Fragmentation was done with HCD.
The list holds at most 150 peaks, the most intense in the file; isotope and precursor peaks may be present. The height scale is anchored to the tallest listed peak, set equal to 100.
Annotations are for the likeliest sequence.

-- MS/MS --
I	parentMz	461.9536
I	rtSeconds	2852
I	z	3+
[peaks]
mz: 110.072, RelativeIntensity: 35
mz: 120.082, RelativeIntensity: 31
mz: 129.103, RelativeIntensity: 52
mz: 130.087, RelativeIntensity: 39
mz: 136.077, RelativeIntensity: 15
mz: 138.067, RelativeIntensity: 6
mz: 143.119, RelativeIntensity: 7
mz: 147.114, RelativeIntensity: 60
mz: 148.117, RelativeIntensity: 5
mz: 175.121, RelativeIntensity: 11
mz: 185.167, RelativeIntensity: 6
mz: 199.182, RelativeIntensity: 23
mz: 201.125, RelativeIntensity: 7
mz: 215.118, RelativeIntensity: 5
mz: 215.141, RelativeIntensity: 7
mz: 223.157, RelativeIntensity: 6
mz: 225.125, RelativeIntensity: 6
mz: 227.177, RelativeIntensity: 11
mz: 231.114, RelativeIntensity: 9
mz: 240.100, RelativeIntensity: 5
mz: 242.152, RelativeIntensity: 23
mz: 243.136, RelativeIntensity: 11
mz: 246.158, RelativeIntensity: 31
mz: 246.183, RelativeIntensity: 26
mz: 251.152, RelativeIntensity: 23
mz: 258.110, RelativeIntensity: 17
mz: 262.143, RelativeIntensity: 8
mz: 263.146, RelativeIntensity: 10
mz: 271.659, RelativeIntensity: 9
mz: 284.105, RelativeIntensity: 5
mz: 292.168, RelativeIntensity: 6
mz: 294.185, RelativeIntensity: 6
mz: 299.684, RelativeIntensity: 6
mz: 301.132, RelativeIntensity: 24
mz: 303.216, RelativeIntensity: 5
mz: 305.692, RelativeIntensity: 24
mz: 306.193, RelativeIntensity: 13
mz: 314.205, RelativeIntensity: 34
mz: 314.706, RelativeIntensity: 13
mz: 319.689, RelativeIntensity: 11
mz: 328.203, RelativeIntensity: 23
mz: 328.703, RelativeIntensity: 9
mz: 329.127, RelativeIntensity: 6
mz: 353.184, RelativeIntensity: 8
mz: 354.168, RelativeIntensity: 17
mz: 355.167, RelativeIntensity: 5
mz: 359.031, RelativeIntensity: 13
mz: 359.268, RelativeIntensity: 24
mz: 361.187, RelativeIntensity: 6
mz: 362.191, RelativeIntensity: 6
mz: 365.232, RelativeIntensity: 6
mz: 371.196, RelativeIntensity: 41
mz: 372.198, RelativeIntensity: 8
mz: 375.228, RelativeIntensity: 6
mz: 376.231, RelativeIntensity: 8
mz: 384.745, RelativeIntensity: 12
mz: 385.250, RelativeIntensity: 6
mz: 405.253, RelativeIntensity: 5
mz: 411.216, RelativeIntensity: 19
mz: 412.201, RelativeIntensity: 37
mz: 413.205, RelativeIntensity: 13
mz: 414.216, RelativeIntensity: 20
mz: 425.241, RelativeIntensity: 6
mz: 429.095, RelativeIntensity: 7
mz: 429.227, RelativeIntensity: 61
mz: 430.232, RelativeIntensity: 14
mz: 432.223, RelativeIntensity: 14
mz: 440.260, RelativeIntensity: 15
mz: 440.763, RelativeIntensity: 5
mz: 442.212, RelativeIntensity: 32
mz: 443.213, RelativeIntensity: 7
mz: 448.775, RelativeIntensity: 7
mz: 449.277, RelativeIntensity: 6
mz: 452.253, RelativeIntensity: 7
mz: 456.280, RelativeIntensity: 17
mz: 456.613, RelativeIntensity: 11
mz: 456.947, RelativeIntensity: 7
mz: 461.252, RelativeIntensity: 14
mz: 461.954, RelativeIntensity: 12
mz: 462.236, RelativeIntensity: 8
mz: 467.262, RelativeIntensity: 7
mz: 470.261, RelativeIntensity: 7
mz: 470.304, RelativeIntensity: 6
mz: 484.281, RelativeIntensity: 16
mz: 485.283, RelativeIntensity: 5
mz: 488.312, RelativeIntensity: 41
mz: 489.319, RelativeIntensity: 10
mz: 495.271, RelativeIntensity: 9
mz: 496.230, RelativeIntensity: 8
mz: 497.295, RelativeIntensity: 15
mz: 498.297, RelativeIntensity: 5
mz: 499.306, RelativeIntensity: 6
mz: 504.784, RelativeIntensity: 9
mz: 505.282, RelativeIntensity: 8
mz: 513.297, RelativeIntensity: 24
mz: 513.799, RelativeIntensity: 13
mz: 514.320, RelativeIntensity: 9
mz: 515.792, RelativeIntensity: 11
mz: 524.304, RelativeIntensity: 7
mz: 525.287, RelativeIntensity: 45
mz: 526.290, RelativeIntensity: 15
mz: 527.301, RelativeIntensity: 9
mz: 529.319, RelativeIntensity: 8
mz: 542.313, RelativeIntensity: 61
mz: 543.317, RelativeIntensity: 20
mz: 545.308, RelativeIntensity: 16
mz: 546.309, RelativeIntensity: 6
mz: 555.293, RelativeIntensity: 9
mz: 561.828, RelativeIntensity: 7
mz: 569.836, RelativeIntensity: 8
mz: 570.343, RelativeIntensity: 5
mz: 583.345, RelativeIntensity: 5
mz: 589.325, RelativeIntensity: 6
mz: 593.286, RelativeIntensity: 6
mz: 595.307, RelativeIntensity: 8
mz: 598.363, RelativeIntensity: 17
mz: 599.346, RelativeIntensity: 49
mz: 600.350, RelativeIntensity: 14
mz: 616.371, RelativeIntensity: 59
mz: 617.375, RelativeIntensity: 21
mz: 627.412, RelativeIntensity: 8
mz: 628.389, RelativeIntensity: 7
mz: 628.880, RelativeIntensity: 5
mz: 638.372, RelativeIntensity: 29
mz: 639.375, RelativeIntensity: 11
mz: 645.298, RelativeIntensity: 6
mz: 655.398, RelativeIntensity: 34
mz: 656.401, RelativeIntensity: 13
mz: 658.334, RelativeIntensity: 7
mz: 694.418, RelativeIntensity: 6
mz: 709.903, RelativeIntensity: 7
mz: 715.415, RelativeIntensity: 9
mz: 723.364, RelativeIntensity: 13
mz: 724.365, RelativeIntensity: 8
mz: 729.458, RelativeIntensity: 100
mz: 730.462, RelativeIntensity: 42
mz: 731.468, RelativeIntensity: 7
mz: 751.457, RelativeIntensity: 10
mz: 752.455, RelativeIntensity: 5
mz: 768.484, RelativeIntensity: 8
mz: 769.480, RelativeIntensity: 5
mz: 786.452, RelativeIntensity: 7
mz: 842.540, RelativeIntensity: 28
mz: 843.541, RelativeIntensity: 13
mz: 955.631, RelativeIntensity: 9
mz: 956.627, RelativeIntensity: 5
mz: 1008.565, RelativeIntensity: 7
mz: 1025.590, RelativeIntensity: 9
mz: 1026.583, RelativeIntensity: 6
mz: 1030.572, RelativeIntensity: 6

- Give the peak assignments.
  110.072 (imm(H)), 129.103 (y(1)-H2O), 130.087 (y(1)-NH3), 136.077 (imm(Y)), 147.114 (y(1)), 148.117 (y(1) M+1), 199.182 (int. LL-CO), 215.118 (b(3)²⁺), 215.141 (int. EL-CO), 223.157 (int. HL-CO), 225.125 (int. EL-H2O), 227.177 (int. LL), 240.100 (int. QE-H2O), 242.152 (int. LQ), 243.136 (int. EL), 246.183 (y(2)), 251.152 (int. HL), 258.110 (int. QE), 263.146 (b(4)-NH3²⁺), 271.659 (b(4)²⁺), 292.168 (b(2)), 299.684 (y(5)-H2O²⁺), 301.132 (int. YH), 319.689 (b(5)-NH3²⁺), 328.203 (b(5)²⁺), 328.703 (b(5)²⁺ M+1), 353.184 (int. LQE-H2O), 359.268 (y(3)), 365.232 (y(6)²⁺), 371.196 (int. LQE), 372.198 (int. LQE M+1), 376.231 (b(6)-NH3²⁺), 384.745 (b(6)²⁺), 385.250 (b(6)²⁺ M+1), 411.216 (b(3)-H2O), 412.201 (b(3)-NH3), 413.205 (b(3)-NH3 M+1), 414.216 (int. YHL), 429.227 (b(3)), 430.232 (b(3) M+1), 440.260 (b(7)-NH3²⁺), 440.763 (b(7)-NH3²⁺ M+1), 448.775 (b(7)²⁺), 449.277 (b(7)²⁺ M+1), 456.280 (prec-NH3³⁺), 456.613 (prec-NH3³⁺ M+1), 456.947 (prec-NH3³⁺ M+2), 461.954 (prec³⁺), 470.261 (int. QELV), 470.304 (y(4)-H2O), 484.281 (int. LLQE), 485.283 (int. LLQE M+1), 488.312 (y(4)), 489.319 (y(4) M+1), 504.784 (b(8)-NH3²⁺), 505.282 (b(8)-NH3²⁺ M+1), 513.297 (b(8)²⁺), 513.799 (b(8)²⁺ M+1), 514.320 (a(4)), 524.304 (b(4)-H2O), 525.287 (b(4)-NH3), 526.290 (b(4)-NH3 M+1), 527.301 (int. YHLL), 542.313 (b(4)), 543.317 (b(4) M+1), 569.836 (b(9)²⁺), 570.343 (b(9)²⁺ M+1), 598.363 (y(5)-H2O), 599.346 (y(5)-NH3), 600.350 (y(5)-NH3 M+1), 616.371 (y(5)), 617.375 (y(5) M+1), 638.372 (b(5)-NH3), 639.375 (b(5)-NH3 M+1), 655.398 (b(5)), 656.401 (b(5) M+1), 729.458 (y(6)), 730.462 (y(6) M+1), 731.468 (y(6) M+2), 751.457 (b(6)-NH3), 752.455 (b(6)-NH3 M+1), 768.484 (b(6)), 842.540 (y(7)), 843.541 (y(7) M+1), 955.631 (y(8)), 956.627 (y(8) M+1), 1008.565 (b(8)-NH3), 1025.590 (b(8))

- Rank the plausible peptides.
  KYHLLLQELVK
Estimated confidence: almost certain